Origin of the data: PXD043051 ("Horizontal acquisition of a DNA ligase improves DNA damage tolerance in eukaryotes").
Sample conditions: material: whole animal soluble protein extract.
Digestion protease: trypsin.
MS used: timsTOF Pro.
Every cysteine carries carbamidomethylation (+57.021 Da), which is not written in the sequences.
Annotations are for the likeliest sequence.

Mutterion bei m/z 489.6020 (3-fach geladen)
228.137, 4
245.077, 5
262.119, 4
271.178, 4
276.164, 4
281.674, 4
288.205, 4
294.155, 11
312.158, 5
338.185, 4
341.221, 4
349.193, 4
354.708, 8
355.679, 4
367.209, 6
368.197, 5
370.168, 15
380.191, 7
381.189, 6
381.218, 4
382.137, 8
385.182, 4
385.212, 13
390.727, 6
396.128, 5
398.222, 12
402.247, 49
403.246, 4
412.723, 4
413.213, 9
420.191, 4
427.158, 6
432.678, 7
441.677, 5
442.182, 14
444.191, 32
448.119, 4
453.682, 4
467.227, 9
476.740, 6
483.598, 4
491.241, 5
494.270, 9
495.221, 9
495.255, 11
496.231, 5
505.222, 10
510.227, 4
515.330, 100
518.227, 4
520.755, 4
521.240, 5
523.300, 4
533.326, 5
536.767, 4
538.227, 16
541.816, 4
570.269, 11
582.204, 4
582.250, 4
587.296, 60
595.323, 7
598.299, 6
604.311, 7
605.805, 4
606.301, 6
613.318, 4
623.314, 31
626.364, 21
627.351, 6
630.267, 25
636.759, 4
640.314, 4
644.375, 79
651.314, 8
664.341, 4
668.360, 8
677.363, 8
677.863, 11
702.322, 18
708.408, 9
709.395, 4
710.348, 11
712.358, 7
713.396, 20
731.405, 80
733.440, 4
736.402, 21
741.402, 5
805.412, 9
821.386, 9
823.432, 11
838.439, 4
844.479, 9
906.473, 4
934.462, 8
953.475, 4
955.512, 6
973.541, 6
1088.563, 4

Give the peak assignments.
| m/z | ion |
|---|---|
| 228.137 | internal-LN |
| 245.077 | internal-DE |
| 271.178 | y2-NH3 |
| 288.205 | y2 |
| 312.158 | b5(2+) |
| 341.221 | internal-LNI |
| 381.189 | internal-KHD |
| 382.137 | internal-HDE |
| 402.247 | y3 |
| 476.740 | b8(2+) |
| 483.598 | p-H2O(3+) |
| 494.270 | b4 |
| 495.221 | internal-HDEL |
| 515.330 | y4 |
| 595.323 | a5 |
| 604.311 | y10-H2O(2+) |
| 613.318 | y10(2+) |
| 623.314 | b5 |
| 626.364 | y5-H2O |
| 627.351 | y5-NH3 |
| 644.375 | y5 |
| 668.360 | y11-H2O(2+) |
| 677.363 | y11(2+) |
| 677.863 | y11(2+) iso1 |
| 708.408 | a6 |
| 713.396 | y6-H2O |
| 731.405 | y6 |
| 736.402 | b6 |
| 805.412 | b7-H2O |
| 823.432 | b7 |
| 844.479 | y7 |
| 934.462 | b8-H2O |
| 955.512 | y8-H2O |
| 973.541 | y8 |
| 1088.563 | y9 |

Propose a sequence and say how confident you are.
LKHDELSELNIR
P(correct): 99%

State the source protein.
Dynactin subunit 1 (VCS650_LOCUS36554, A0A815L2W6, Adineta steineri), residues 987 to 998; the same sequence is also encoded elsewhere (other genes: 6).